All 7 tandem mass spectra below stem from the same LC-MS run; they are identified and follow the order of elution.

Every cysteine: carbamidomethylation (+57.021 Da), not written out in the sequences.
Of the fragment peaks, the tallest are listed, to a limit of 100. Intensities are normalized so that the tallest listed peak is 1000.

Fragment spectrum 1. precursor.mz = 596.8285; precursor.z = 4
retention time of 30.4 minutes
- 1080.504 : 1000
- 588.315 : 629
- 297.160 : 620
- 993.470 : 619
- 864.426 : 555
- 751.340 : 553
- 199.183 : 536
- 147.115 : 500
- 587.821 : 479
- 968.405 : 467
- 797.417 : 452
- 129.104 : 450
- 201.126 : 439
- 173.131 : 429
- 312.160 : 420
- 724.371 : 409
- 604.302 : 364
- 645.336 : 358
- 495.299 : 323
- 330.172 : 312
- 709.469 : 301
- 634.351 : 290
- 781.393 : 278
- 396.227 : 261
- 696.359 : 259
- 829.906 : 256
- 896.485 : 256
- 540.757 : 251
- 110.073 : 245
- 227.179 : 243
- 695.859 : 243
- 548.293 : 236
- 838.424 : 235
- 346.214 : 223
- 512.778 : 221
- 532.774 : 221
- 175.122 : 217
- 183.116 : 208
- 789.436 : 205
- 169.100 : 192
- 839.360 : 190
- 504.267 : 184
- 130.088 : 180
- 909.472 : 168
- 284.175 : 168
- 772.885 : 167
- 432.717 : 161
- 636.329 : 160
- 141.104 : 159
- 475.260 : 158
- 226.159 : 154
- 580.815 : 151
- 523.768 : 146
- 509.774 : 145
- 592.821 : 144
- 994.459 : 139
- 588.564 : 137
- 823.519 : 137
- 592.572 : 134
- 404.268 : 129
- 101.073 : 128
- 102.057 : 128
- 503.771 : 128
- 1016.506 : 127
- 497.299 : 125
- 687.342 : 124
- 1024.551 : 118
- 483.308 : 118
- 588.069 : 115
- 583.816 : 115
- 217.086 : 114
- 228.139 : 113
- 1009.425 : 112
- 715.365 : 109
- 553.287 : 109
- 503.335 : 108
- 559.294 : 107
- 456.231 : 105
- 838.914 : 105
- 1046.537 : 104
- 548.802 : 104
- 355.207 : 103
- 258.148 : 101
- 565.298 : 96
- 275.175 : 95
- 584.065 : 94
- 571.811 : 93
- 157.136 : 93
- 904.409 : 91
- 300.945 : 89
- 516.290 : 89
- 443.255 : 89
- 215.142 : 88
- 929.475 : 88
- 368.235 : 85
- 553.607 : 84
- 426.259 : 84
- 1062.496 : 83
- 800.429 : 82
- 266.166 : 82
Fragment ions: 102.057 E immonium, 175.122 y1+, 226.159 b2+, 404.268 y3+, 503.335 y4+, 516.290 y9++, 571.811 y10-H2O++, 580.815 y10++, 592.572 precursor-NH3++++, 592.821 precursor-NH3++++ 13C, 636.329 y11-H2O++, 645.336 y11++, 687.342 y12-NH3++, 695.859 y12++, 696.359 y12++ 13C, 709.469 b7+, 715.365 y13-H2O++, 724.371 y13++, 772.885 y14-NH3++, 781.393 y14++, 789.436 y7+, 823.519 b8+, 829.906 y15-NH3++, 838.424 y15++
First choice: KPTVGLLNNGTEENKGNDVTKR, probability 99%
Apparently also in the isolation window: ISELM(ox)EEAQK (2+, m/z 597.30): 147.115 y1+, 201.126 b2+, 275.175 y2+, 330.172 b3+, 346.214 y3+, 443.255 b4+, 475.260 y4+, 604.302 y5+, 751.340 y6+, 864.426 y7+, 993.470 y8+, 1080.504 y9+

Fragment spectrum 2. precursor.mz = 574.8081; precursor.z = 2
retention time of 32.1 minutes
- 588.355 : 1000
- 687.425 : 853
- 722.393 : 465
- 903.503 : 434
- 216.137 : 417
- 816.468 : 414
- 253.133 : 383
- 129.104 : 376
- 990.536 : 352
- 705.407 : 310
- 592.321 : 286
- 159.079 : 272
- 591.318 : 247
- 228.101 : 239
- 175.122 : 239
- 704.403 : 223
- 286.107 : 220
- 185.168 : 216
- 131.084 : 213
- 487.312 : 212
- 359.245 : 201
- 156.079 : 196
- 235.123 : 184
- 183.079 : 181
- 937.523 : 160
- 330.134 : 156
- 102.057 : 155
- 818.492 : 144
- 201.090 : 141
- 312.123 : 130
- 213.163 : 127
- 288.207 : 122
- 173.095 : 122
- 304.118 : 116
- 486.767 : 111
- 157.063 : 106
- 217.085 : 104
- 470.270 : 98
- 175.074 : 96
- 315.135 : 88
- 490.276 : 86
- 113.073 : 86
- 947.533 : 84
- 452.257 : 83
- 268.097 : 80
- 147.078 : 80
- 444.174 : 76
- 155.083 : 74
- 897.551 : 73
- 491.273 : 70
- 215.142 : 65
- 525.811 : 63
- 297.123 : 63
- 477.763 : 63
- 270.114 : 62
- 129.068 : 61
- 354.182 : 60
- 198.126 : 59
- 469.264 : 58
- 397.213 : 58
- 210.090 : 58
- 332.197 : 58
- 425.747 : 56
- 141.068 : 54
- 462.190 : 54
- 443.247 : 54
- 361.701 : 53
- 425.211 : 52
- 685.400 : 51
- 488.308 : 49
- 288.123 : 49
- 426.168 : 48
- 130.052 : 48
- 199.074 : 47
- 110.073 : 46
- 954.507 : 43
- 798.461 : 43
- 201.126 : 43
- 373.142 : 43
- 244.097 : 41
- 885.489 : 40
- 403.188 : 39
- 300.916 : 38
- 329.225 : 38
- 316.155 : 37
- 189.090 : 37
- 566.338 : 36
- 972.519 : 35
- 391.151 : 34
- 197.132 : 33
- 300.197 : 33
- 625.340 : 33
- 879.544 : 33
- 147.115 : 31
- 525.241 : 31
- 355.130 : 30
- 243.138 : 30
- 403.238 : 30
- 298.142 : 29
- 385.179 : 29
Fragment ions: 102.057 E immonium, 131.084 a2+, 141.068 b2-H2O+, 159.079 b2+, 175.122 y1+, 228.101 b3-H2O+, 286.107 int(SSE-H2O), 288.207 y2+, 298.142 int(SEV-H2O), 304.118 int(SSE), 315.135 b4-H2O+, 316.155 int(SEV), 359.245 y3+, 391.151 int(SSSE), 403.188 int(SSEV), 443.247 y8-H2O++, 444.174 b5-H2O+, 452.257 y8++, 462.190 b5+, 486.767 y9-H2O++, 588.355 y5+, 687.425 y6+, 798.461 y7-H2O+, 816.468 y7+, 885.489 y8-H2O+, 903.503 y8+, 972.519 y9-H2O+, 990.536 y9+
First choice: ASSSEVTQAIR, probability 99%
Apparently also in the isolation window: EAEIITSAGQK (2+, m/z 573.81): 147.115 y1+, 201.090 b2+, 330.134 b3+, 332.197 y3+, 403.238 y4+, 591.318 y6+, 704.403 y7+

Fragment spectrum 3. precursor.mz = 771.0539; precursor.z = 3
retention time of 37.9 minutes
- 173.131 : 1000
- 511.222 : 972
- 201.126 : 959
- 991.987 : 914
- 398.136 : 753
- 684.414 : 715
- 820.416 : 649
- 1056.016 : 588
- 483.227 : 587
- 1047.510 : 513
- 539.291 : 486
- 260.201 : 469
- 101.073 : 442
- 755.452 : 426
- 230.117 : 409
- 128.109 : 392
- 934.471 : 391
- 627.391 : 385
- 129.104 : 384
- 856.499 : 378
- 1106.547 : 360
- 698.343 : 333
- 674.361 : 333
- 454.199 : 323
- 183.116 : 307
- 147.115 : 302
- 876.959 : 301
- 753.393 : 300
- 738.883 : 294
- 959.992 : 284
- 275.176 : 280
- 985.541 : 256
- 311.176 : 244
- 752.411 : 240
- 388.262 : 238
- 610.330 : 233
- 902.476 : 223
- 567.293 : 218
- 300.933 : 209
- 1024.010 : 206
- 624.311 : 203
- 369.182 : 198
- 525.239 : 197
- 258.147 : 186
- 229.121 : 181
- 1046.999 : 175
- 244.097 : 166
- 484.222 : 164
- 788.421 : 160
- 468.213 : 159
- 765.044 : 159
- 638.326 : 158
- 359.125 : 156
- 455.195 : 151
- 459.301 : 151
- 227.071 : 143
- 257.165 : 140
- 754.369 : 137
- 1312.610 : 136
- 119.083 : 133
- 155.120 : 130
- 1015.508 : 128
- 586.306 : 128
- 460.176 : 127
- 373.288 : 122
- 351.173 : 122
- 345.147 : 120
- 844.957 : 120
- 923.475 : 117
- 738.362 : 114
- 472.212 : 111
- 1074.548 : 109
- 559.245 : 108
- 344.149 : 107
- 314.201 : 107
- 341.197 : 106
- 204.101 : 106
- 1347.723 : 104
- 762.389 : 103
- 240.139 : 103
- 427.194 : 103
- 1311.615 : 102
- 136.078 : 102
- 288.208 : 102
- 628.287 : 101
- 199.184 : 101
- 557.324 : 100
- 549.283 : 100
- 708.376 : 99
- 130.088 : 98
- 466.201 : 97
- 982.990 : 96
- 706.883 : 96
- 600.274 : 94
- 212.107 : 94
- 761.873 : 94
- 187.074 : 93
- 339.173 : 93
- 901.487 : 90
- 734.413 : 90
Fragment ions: 101.073 Q immonium, 129.104 y1-H2O+, 130.088 y1-NH3+, 136.078 Y immonium, 147.115 y1+, 173.131 a2+, 183.116 b2-H2O+, 201.126 b2+, 212.107 int(TQ-H2O), 229.121 int(DL), 230.117 int(TQ), 240.139 int(PAA), 244.097 int(QD), 257.165 y2-H2O+, 258.147 y2-NH3+, 275.176 y2+, 311.176 b3-H2O+, 314.201 y6++, 344.149 int(DDL), 345.147 int(TQD), 359.125 int(QDD), 388.262 y3+, 459.301 y4+, 460.176 int(TQDD), 472.212 int(QDDL), 557.324 y11++, 559.245 b5+, 627.391 y6+, 674.361 y13++, 684.414 y7+, 706.883 y14-CH4SO++, 738.883 y14++, 755.452 y8+, 765.044 precursor-H2O+++, 788.421 y15-CH4SO++, 820.416 y15++, 844.957 y16-CH4SO++, 856.499 y9+, 876.959 y16++, 902.476 y17-CH4SO++, 934.471 y17++, 959.992 y18-CH4SO++, 982.990 y18-H2O++, 985.541 y10+, 991.987 y18++, 1047.510 y19-NH3++, 1056.016 y19++, 1074.548 y20-CH4SO++, 1106.547 y20++, 1347.723 y13+
First choice: VTQDDLYESM(ox)KETAGPAALQK, probability 99%

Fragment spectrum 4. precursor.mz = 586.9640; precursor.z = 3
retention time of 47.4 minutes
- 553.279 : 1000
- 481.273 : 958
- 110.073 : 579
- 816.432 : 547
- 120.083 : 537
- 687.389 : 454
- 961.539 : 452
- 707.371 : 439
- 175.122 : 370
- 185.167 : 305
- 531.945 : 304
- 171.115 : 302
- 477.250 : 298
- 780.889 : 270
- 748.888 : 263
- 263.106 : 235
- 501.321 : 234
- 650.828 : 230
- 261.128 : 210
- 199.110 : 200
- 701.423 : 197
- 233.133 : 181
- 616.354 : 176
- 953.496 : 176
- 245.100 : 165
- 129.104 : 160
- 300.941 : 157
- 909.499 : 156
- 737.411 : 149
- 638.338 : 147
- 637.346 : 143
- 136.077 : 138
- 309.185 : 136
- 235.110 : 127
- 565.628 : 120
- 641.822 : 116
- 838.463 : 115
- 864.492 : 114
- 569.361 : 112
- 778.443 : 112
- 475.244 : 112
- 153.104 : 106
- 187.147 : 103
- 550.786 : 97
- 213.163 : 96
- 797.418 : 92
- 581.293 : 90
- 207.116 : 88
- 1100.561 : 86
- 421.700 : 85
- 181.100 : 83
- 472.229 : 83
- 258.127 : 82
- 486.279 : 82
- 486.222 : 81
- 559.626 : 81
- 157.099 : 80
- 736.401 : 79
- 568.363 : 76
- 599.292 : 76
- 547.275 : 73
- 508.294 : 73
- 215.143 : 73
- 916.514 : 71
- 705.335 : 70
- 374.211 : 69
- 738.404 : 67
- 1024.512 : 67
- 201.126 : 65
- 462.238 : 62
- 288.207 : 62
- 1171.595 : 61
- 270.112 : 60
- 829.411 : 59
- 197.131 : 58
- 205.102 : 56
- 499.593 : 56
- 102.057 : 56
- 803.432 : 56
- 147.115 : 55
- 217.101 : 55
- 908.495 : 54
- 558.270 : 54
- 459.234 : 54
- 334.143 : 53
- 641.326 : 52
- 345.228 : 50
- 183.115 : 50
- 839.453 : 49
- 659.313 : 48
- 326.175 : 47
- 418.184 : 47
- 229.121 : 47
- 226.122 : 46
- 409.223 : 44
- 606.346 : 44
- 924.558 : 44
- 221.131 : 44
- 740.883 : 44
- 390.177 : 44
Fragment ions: 102.057 E immonium, 110.073 H immonium, 120.083 F immonium, 171.115 a2+, 175.122 y1+, 181.100 b2-H2O+, 199.110 b2+, 288.207 y2+, 390.177 int(M(ox)LE), 459.234 b4+, 472.229 b8++, 477.250 y8++, 501.321 y4+, 550.786 y9++, 553.279 y14+++, 558.270 int(PM(ox)LEA), 565.628 precursor-CH4SO+++, 616.354 y5+, 641.822 y11-H2O++, 650.828 y11++, 659.313 b6+, 687.389 y6+, 705.335 int(PM(ox)LEAF), 707.371 y12++, 748.888 y13-CH4SO++, 780.889 y13++, 797.418 y14-CH4SO++, 816.432 y7+, 829.411 y14++, 953.496 y8+, 1100.561 y9+, 1171.595 y10+
First choice: TPM(ox)LEAFHEADNVLR, probability 99%
Apparently also in the isolation window: FDATVEVAYR (2+, m/z 585.80): 263.106 b2+, 334.143 b3+, 409.223 y3+, 508.294 y4+, 908.495 y8+

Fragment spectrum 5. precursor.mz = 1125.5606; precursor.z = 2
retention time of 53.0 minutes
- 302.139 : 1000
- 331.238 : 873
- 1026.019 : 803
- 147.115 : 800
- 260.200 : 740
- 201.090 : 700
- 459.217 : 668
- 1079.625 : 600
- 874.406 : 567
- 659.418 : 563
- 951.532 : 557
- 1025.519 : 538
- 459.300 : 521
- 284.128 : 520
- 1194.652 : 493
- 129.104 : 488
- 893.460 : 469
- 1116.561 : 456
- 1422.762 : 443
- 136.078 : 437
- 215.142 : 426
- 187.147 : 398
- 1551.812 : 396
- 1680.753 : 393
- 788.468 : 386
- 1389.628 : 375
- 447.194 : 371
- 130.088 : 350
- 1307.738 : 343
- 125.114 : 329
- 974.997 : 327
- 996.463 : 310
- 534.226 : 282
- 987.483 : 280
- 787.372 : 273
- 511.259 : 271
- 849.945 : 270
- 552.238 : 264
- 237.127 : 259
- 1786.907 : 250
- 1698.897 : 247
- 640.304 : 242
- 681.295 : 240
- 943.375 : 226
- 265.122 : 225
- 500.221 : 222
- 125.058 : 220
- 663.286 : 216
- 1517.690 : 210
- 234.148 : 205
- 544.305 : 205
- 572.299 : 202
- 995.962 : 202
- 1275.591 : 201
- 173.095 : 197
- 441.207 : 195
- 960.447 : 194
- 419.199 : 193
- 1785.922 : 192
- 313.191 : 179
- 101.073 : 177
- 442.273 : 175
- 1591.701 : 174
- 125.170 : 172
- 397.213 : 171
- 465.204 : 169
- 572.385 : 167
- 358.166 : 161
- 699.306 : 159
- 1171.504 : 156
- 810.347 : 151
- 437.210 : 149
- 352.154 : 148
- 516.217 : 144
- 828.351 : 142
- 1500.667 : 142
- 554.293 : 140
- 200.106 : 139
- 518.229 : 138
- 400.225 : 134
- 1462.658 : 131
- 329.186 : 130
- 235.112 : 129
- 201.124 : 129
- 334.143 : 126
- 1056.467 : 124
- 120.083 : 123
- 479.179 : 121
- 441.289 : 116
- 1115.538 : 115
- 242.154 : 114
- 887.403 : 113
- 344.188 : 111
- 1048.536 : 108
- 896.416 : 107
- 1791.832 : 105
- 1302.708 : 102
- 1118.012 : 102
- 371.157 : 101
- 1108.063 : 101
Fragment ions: 101.073 Q immonium, 120.083 F immonium, 129.104 y1-H2O+, 130.088 y1-NH3+, 136.078 Y immonium, 147.115 y1+, 173.095 a2+, 200.106 int(QA), 201.090 b2+, 235.112 int(SF), 237.127 int(TY-CO), 242.154 int(LQ), 260.200 y2+, 265.122 int(TY), 284.128 b3-H2O+, 302.139 b3+, 313.191 int(LQA), 329.186 int(SLQ), 331.238 y3+, 334.143 int(TYS-H2O), 352.154 int(TYS), 358.166 int(EDL), 400.225 int(SLQA), 437.210 a4+, 441.289 y4-H2O+, 442.273 y4-NH3+, 447.194 b4-H2O+, 459.300 y4+, 465.204 b4+, 534.226 b5-H2O+, 552.238 b5+, 572.385 y5+, 659.418 y6+, 681.295 b6-H2O+, 699.306 b6+, 788.468 y7+, 810.347 b7-H2O+, 828.351 b7+, 849.945 y14++, 887.403 b15-H2O++, 893.460 y15++, 896.416 b15++, 943.375 b8+, 951.532 y8+, 960.447 b16++, 974.997 y16++, 995.962 b17++, 996.463 b17++ 13C, 1025.519 y17++, 1026.019 y17++ 13C, 1056.467 b9+, 1079.625 y9+, 1116.561 precursor-H2O++, 1171.504 b10+, 1194.652 y10+, 1307.738 y11+, 1422.762 y12+, 1462.658 b12+, 1551.812 y13+, 1591.701 b13+, 1698.897 y14+, 1785.922 y15+, 1791.832 b15+
First choice: AETYSFEDLDKYESLQAIK, probability 99%
Apparently also in the isolation window: TLEDIYQNCQLSFENYSK (2+, m/z 1126.53): 215.142 b2+, 234.148 y2+, 344.188 b3+, 397.213 y3+, 459.217 b4+, 511.259 y4+, 572.299 b5+, 640.304 y5+, 787.372 y6+, 874.406 y7+, 1275.591 y10+, 1389.628 y11+, 1517.690 y12+, 1680.753 y13+

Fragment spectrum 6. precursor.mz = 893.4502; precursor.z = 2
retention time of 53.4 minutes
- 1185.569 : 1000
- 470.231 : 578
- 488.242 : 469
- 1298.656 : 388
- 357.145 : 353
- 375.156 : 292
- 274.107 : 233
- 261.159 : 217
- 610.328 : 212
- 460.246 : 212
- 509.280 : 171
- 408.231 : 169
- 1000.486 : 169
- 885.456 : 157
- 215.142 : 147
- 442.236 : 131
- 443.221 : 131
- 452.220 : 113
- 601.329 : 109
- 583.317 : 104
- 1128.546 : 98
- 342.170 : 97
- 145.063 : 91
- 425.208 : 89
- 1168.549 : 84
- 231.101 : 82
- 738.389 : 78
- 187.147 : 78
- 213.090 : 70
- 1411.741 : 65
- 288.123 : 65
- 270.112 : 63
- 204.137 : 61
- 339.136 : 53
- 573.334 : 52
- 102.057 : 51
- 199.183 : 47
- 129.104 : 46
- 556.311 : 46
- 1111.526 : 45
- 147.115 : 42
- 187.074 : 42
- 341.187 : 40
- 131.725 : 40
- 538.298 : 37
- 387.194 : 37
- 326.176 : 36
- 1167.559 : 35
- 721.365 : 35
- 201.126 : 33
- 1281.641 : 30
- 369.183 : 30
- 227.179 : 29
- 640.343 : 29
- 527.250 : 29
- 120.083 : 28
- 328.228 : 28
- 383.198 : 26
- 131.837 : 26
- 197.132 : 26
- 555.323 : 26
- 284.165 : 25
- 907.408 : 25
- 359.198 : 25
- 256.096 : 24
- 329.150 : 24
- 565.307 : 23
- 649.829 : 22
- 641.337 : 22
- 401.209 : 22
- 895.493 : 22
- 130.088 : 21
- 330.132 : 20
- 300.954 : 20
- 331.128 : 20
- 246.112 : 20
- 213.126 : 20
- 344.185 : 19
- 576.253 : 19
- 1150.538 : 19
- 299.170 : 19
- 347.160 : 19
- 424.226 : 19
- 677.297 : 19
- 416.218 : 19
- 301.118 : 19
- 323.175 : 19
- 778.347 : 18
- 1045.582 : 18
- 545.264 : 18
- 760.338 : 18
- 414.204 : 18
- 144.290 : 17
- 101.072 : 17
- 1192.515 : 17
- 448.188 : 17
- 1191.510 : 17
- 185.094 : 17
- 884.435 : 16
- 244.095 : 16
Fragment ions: 101.072 Q immonium, 102.057 E immonium, 120.083 F immonium, 129.104 y1-H2O+, 130.088 y1-NH3+, 145.063 b2+, 147.115 y1+, 187.074 int(GE), 187.147 int(TL-CO), 197.132 int(TL-H2O), 199.183 int(LI-CO), 204.137 y2+, 213.090 int(ET-H2O), 215.142 int(TL), 227.179 int(LI), 231.101 int(ET), 244.095 int(QD), 246.112 a3+, 256.096 b3-H2O+, 261.159 y3+, 270.112 int(GET-H2O), 274.107 b3+, 288.123 int(GET), 301.118 int(GQD), 326.176 int(ETL-H2O), 328.228 int(TLI), 344.185 int(ETL), 347.160 a4+, 357.145 b4-H2O+, 375.156 b4+, 401.209 int(GETL), 408.231 y4+, 414.204 int(IGQD), 448.188 int(GQDF), 460.246 a5+, 470.231 b5-H2O+, 488.242 b5+, 509.280 y5+, 573.334 a6+, 583.317 b6-H2O+, 601.329 b6+, 610.328 y6+, 640.343 b7-H2O+, 649.829 y12++, 721.365 y7-NH3+, 738.389 y7+, 884.435 precursor-H2O++, 885.456 y8+, 1000.486 y9+, 1111.526 y10-NH3+, 1128.546 y10+, 1167.559 y11-H2O+, 1168.549 y11-NH3+, 1185.569 y11+, 1298.656 y12+, 1411.741 y13+
First choice: SGETLIGQDFQTTFGGK, probability 99%

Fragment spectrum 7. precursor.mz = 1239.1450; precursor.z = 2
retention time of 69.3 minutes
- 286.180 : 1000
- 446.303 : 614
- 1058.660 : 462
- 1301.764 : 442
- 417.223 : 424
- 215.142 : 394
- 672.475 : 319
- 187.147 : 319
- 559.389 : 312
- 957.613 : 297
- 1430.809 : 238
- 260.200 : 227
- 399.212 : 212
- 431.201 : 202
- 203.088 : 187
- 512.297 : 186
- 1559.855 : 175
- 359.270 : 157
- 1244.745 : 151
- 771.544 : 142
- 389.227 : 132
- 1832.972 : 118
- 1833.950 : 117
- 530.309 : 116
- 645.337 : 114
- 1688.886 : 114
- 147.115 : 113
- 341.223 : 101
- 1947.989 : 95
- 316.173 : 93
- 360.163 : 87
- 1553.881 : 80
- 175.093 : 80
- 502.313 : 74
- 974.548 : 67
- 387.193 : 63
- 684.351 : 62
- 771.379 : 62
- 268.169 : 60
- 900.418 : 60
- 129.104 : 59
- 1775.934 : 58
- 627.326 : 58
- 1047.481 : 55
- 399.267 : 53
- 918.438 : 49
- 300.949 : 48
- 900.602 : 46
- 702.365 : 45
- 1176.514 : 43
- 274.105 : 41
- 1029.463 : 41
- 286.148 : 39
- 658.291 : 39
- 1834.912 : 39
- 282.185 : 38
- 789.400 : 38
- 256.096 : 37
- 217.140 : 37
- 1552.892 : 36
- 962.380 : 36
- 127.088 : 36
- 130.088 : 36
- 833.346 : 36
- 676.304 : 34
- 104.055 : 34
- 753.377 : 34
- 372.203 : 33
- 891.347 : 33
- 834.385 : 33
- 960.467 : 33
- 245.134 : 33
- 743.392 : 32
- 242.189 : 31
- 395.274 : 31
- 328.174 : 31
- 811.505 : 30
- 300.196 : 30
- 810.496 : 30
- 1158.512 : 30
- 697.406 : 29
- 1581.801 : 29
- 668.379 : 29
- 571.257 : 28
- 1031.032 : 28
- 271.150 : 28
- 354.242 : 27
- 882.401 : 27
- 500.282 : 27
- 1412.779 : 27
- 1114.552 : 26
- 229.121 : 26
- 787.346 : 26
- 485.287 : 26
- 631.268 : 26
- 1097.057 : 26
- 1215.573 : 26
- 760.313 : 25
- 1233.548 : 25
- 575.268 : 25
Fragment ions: 104.055 M immonium, 129.104 y1-H2O+, 130.088 y1-NH3+, 147.115 y1+, 175.093 int(AM-CO), 187.147 a2+, 203.088 int(AM), 215.142 b2+, 217.140 int(ML-CO), 229.121 int(LD), 242.189 y2-H2O+, 245.134 int(ML), 256.096 int(GSE-H2O), 260.200 y2+, 268.169 b3-H2O+, 274.105 int(GSE), 282.185 int(LSV-H2O), 286.180 b3+, 300.196 int(LSV), 316.173 int(IAM), 359.270 y3+, 360.163 int(MLD), 387.193 int(TGEV), 389.227 a4+, 399.212 b4-H2O+, 417.223 b4+, 431.201 int(AMLD), 446.303 y4+, 502.313 a5+, 512.297 b5-H2O+, 530.309 b5+, 559.389 y5+, 627.326 b6-H2O+, 645.337 b6+, 672.475 y6+, 684.351 b7-H2O+, 702.365 b7+, 771.379 b8-H2O+, 771.544 y7+, 789.400 b8+, 900.418 b9-H2O+, 918.438 b9+, 957.613 y9+, 1029.463 b10-H2O+, 1031.032 y19++, 1047.481 b10+, 1058.660 y10+, 1158.512 b11-H2O+, 1233.548 b12+, 1244.745 y11+, 1301.764 y12+, 1430.809 y13+, 1559.855 y14+, 1688.886 y15+, 1775.934 y16+, 1947.989 y18+
First choice: TIAMLDGSEEEGWTGEVLLSVLK, probability 99%

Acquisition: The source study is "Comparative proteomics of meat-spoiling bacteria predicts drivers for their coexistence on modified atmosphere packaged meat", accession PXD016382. Sample conditions: material: bacterial cells; medium: meat simulation medium; time: exponential growth phase. Digestion was done with trypsin. These are HCD spectra acquired on Q Exactive HF-X.